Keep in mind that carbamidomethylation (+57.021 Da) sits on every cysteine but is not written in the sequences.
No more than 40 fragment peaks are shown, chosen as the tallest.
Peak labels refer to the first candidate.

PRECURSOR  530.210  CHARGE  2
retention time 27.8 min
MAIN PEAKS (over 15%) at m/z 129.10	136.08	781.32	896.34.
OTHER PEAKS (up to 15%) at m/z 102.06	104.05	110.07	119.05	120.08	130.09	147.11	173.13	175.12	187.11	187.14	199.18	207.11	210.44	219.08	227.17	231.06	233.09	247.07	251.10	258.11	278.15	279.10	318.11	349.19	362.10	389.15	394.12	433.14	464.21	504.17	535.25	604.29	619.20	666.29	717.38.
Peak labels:
* 104.05 = imm(M)
* 129.10 = y1-18
* 130.09 = y1-17
* 136.08 = imm(Y)
* 147.11 = y1
* 219.08 = int(DM-28)
* 231.06 = int(DD)
* 247.07 = int(DM)
* 251.10 = a2
* 258.11 = int(ADA)
* 278.15 = y2
* 279.10 = b2
* 318.11 = int(DMA)
* 349.19 = y3
* 362.10 = int(DDM)
* 389.15 = int(MADA)
* 394.12 = b3
* 433.14 = int(DDMA)
* 464.21 = y4
* 535.25 = y5
* 666.29 = y6
* 781.32 = y7
* 896.34 = y8
ID: YDDMADAMK
Match probability: 0.99
Theoretical neutral mass: 1058.4049 Da; Explained intensity: 80%; Protein match: 14-3-3-like protein 2 (LOC116286467, A0A6P8H7Y1); Position in protein: 21-29; Residues whose order the peaks leave open: none

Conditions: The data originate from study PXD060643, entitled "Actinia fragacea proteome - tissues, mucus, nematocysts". Sample species: Actinia fragacea. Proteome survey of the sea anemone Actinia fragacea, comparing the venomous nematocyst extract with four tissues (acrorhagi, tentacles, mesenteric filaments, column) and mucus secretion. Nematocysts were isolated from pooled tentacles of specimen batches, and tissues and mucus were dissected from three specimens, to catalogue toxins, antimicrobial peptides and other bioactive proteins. The sample: extract: SDT buffer protein extract, trypsin digest. The protease used was trypsin. Fragmentation: HCD; instrument: Q Exactive HF.